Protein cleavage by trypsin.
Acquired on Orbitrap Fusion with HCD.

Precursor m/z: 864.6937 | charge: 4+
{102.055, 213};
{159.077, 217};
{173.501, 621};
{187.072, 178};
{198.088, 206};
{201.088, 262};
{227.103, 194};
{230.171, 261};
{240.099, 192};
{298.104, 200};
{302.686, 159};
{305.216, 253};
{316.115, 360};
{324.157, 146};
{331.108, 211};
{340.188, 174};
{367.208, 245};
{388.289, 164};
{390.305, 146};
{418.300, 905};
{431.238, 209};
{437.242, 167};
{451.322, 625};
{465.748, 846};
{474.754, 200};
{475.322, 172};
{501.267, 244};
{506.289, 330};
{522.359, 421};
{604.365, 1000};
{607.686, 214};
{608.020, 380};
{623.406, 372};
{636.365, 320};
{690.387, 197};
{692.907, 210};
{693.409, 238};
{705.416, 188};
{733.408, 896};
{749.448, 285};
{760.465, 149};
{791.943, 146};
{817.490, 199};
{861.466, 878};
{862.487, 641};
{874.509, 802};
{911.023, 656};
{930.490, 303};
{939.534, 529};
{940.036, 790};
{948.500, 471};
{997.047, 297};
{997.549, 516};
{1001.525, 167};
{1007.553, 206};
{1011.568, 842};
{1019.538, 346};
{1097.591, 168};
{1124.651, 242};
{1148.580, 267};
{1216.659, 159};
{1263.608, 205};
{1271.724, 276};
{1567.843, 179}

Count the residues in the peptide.
27 residues in total.

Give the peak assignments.
451.32 (y1), 522.36 (y2), 623.41 (y3), 760.47 (y4), 817.49 (y5), 874.51 (y6), 1011.57 (y7), 506.29 (y7^2), 1124.65 (y8), 1271.72 (y9), 636.37 (y9^2), 692.91 (y10^2), 749.45 (y11^2), 911.02 (y14^2), 607.69 (y14^3), 939.53 (y15^2), 997.05 (y16^2), 418.30 (b1), 475.32 (b2), 604.37 (b3), 733.41 (b4), 861.47 (b5), 948.50 (b6), 1019.54 (b7), 1148.58 (b8), 1263.61 (b9), 930.49 (b6-H2O), 1001.53 (b7-H2O), 390.31 (a1), 705.42 (a4), 159.08 (SA internal), 187.07 (GE internal), 201.09 (AE internal), 227.10 (PE internal), 298.10 (GEE-H2O internal), 316.12 (GEE internal), 324.16 (PPE internal), 340.19 (PEL internal), 437.24 (PPEL internal), 102.06 (immonium E), 305.22 (whole tag), 608.02 (y14^3 isotope), 693.41 (y10^2 isotope), 940.04 (y15^2 isotope), 997.55 (y16^2 isotope)

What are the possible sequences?
(tmtpro)-IGEEQSAEDAEDGPPELLFIHGGHTAK(tmtpro), 99%

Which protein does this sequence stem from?
Histone-binding protein RBBP7 (Rbbp7, Q60973), residues 349 to 375.

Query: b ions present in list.
b1, b2, b3, b4, b5, b6, b7, b8 and b9.